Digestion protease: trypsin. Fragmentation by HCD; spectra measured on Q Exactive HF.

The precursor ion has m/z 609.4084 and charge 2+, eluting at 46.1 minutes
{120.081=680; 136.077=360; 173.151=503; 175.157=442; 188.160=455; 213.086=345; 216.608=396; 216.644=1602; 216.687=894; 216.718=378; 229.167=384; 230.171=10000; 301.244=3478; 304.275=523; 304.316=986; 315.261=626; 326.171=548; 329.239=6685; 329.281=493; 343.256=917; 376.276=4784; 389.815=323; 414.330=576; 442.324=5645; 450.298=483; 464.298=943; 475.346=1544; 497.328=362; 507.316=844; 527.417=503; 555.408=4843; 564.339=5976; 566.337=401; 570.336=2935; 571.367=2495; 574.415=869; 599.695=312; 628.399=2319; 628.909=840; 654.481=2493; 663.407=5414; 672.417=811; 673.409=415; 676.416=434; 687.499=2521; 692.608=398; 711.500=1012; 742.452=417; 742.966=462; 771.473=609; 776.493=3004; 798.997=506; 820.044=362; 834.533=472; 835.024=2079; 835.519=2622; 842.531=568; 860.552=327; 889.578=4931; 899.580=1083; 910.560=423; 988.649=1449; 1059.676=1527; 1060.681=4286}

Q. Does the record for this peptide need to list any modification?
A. Yes, record a TMT 6/10/11-plex tag on the N-terminus and a TMT 6/10/11-plex tag on K7.

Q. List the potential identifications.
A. [TMT6plex]-VLIVGMK[TMT6plex]
Chance of being right: 99%
Runners-up: n/a

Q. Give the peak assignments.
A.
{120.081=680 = n/a; 136.077=360 = n/a; 173.151=503 = n/a; 175.157=442 = n/a; 188.160=455 = n/a; 213.086=345 = n/a; 216.608=396 = n/a; 216.644=1602 = n/a; 216.687=894 = n/a; 216.718=378 = n/a; 229.167=384 = n/a; 230.171=10000 = tag ion; 301.244=3478 = a1; 304.275=523 = n/a; 304.316=986 = n/a; 315.261=626 = n/a; 326.171=548 = n/a; 329.239=6685 = b1; 329.281=493 = n/a; 343.256=917 = n/a; 376.276=4784 = y1; 389.815=323 = n/a; 414.330=576 = a2; 442.324=5645 = b2; 450.298=483 = n/a; 464.298=943 = n/a; 475.346=1544 = n/a; 497.328=362 = n/a; 507.316=844 = y2; 527.417=503 = a3; 555.408=4843 = b3; 564.339=5976 = y3; 566.337=401 = n/a; 570.336=2935 = n/a; 571.367=2495 = n/a; 574.415=869 = n/a; 599.695=312 = n/a; 628.399=2319 = n/a; 628.909=840 = n/a; 654.481=2493 = b4; 663.407=5414 = y4; 672.417=811 = n/a; 673.409=415 = n/a; 676.416=434 = n/a; 687.499=2521 = n/a; 692.608=398 = n/a; 711.500=1012 = b5; 742.452=417 = n/a; 742.966=462 = n/a; 771.473=609 = n/a; 776.493=3004 = y5; 798.997=506 = n/a; 820.044=362 = n/a; 834.533=472 = n/a; 835.024=2079 = n/a; 835.519=2622 = n/a; 842.531=568 = b6; 860.552=327 = n/a; 889.578=4931 = y6; 899.580=1083 = n/a; 910.560=423 = n/a; 988.649=1449 = n/a; 1059.676=1527 = n/a; 1060.681=4286 = n/a}
Probable co-eluting peptide: [TMT6plex]-LLDTVRPDIVVK[TMT6plex] (3+), giving y2 475.346, b3 571.367, y3 574.415, b4 672.417, y4 687.499, y6 899.580